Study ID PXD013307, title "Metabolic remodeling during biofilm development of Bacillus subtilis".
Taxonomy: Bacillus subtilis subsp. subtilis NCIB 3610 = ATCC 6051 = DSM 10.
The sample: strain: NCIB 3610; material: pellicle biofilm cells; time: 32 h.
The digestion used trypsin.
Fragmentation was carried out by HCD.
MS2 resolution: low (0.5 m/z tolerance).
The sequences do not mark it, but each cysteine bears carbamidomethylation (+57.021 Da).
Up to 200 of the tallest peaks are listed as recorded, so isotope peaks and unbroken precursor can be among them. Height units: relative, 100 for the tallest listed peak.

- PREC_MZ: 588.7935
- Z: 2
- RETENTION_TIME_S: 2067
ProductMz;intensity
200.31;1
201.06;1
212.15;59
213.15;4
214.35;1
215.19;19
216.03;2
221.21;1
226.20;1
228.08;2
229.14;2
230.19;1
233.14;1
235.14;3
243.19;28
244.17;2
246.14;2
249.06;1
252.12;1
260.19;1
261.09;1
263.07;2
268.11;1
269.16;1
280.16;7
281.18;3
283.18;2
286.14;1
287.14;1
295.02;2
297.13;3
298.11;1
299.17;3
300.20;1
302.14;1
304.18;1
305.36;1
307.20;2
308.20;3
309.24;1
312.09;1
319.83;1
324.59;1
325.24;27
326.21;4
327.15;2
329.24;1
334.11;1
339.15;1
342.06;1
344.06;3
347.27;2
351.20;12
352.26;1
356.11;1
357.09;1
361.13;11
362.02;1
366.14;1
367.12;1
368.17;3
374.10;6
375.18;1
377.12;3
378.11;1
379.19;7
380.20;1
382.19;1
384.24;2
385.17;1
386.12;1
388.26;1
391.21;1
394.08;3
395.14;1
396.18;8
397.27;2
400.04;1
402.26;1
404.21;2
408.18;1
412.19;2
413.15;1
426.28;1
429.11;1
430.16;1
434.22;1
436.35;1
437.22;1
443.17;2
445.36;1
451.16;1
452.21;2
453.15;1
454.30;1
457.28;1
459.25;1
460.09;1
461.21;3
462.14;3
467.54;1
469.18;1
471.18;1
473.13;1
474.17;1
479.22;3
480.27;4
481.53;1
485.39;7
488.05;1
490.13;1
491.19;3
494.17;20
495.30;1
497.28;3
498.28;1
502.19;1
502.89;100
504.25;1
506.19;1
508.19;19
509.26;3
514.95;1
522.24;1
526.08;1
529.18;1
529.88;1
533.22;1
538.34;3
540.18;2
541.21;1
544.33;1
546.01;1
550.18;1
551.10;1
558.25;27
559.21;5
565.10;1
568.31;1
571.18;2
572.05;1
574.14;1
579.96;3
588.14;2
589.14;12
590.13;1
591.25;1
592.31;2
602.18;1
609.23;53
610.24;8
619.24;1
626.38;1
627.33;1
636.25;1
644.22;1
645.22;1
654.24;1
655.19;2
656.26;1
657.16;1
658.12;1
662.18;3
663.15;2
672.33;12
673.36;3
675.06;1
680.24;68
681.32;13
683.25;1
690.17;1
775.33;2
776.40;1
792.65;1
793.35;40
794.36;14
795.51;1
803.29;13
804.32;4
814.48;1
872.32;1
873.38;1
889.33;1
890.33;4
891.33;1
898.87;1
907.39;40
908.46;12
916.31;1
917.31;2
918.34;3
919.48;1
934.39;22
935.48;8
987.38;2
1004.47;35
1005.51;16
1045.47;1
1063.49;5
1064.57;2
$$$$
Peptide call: LEMMNPGGSIK
Chance of being right: 0.90
Calculated monoisotopic mass: 1175.5679 Da
Precursor mass error: +3.9 ppm
Matched intensity: 17%
Bond coverage: 7 of 10
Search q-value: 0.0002
Source protein: O-acetylserine dependent cystathionine beta-synthase (mccA, O05393)
Organism: Bacillus subtilis
Peak assignments:
m/z 215.19: a2
m/z 243.19: b2 or y2-NH3
m/z 374.10: b3
m/z 375.18: b3 isotope
m/z 404.21: y4
m/z 461.21: y5
m/z 540.18: y6-H2O
m/z 541.21: y6-H2O isotope
m/z 558.25: y6
m/z 559.21: y6 isotope
m/z 672.33: y7
m/z 673.36: y7 isotope
m/z 803.29: y8
m/z 804.32: y8 isotope
m/z 934.39: y9
m/z 935.48: y9 isotope
m/z 1063.49: y10
m/z 1064.57: y10 isotope